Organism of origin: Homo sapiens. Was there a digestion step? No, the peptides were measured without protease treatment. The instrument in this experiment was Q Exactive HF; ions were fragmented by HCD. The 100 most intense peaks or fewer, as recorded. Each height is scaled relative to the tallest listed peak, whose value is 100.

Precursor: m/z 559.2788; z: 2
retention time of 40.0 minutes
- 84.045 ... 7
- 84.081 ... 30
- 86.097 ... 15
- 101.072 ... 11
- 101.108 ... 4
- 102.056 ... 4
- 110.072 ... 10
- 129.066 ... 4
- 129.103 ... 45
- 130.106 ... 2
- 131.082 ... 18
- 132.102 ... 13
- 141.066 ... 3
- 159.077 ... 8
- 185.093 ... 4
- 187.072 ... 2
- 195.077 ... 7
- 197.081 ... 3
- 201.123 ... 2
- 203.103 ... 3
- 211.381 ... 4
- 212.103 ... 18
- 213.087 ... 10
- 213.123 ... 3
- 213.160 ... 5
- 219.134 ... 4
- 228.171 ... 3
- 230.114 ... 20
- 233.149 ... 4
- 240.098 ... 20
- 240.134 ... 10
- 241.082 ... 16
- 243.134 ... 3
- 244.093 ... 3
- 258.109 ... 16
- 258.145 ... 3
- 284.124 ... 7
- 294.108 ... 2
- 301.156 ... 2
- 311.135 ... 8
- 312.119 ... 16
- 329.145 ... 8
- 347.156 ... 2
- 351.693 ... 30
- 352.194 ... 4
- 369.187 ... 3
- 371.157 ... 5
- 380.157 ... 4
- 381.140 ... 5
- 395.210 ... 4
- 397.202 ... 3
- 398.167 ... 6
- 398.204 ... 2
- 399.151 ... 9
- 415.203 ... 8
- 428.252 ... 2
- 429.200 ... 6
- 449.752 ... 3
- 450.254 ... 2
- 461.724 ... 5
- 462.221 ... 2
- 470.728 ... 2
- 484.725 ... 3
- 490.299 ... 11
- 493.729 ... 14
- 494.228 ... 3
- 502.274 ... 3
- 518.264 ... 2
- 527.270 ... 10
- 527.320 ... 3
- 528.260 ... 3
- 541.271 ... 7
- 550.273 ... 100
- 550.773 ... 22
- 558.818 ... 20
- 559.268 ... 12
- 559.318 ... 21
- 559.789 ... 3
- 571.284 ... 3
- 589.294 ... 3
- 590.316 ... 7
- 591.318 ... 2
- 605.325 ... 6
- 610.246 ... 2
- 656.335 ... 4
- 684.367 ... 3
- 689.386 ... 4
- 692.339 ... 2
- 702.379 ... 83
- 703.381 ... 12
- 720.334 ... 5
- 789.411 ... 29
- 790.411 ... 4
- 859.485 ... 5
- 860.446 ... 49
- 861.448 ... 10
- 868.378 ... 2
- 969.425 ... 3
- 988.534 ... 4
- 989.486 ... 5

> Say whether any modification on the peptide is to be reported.
No, nothing to report.

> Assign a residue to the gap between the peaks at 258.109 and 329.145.
Observed difference: 71.036. Matching residue: alanine (A). Residue mass: 71.037.

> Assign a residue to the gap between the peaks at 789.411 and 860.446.
The gap equals 71.035 and corresponds to alanine (A), which has a residue mass of 71.037.

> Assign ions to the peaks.
immonium E-H2O = 84.045, immonium L/I = 86.097, a1 = 101.072, immonium E = 102.056, int. AS-CO = 131.082, y1 = 132.102, int. AS-H2O = 141.066, int. AS = 159.077, int. SP = 185.093, int. TT = 203.103, int. PD = 213.087, a2 = 230.114, y2 = 233.149, b2-H2O = 240.098, b2-NH3 = 241.082, b2 = 258.109, b3-H2O = 311.135, b3-NH3 = 312.119, b3 = 329.145, y6++ = 351.693, y6++ iso1 = 352.194, int. PDR = 369.187, int. ASPD = 371.157, y7++ = 395.210, b4-H2O = 398.167, b4-NH3 = 399.151, b9-H2O++ = 484.725, y4 = 490.299, b9++ = 493.729, b9++ iso1 = 494.228, parent-H2O++ = 550.273, parent-H2O++ iso1 = 550.773, int. PDRTT = 571.284, y5 = 605.325, b6-H2O = 610.246, y6-H2O = 684.367, y6 = 702.379, y6 iso1 = 703.381, y7 = 789.411, y7 iso1 = 790.411, y8 = 860.446, y8 iso1 = 861.448, b8-NH3 = 868.378, b9-NH3 = 969.425, y9 = 989.486

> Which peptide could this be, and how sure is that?
QEASPDRTTL - firm, 99%

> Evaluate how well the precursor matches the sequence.
Using the theoretical m/z of 559.2778, one obtains an error of +1.7 ppm.

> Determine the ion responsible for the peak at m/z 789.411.
That peak, m/z 789.411, is y7: the last 7 residues (SPDRTTL), charge 1+.

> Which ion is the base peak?
m/z 550.273: parent-H2O++, the whole peptide after loss of water.